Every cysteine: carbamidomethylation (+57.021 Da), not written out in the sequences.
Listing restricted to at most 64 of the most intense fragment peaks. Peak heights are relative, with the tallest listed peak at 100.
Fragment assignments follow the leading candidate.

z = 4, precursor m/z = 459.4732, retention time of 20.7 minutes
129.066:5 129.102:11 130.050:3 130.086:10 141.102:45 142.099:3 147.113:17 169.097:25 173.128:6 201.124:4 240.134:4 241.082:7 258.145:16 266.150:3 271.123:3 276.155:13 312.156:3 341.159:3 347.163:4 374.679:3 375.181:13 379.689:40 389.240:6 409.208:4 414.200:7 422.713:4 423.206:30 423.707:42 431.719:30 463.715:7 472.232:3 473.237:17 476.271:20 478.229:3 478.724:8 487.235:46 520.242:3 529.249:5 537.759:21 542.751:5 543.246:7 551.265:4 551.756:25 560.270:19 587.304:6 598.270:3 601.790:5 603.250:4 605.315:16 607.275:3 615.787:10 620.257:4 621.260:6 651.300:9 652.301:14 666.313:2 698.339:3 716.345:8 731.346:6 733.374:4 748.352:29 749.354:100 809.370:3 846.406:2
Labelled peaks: 147.113 y1 +K | 276.155 y2 +E | 389.240 y3 +L | 476.271 y4 +S | 605.315 y5 +E | 733.374 y6 +Q | 379.689 b6++ | 423.206 b7++ +S | 487.235 b8++ +Q | 551.756 b9++ +E | 615.787 b10++ +Q | 129.102 y1-H2O | 130.086 y1-NH3 | 258.145 y2-H2O | 587.304 y5-H2O | 716.345 y6-NH3 | 271.123 b2-NH3 | 414.200 b7-H2O++ | 478.229 b8-H2O++ | 478.724 b8-NH3++ | 542.751 b9-H2O++ | 543.246 b9-NH3++ | 607.275 b10-NH3++ | 173.128 int. SL-CO | 201.124 int. SL
Top hit: MRQRADSQEQESLEK
How sure: high, 99%
Modified residues: none
Error: -0.1 ppm
Matched intensity: 41%
Backbone bonds with an ion: 9 of 14
Source protein: Engulfment and cell motility protein 1 (LOC113497273, A0A7E5VW33)

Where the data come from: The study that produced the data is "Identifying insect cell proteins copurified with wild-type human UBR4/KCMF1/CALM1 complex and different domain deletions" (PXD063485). The sample originates from Trichoplusia ni. Sample details: strain: High Five cells; material: purified recombinant human UBR4/KCMF1/CALM1 complex with copurified insect proteins; extract: HisTrap affinity and size-exclusion purification. Protease for the digest: trypsin. Recorded with HCD fragmentation (instrument: Orbitrap Exploris 480).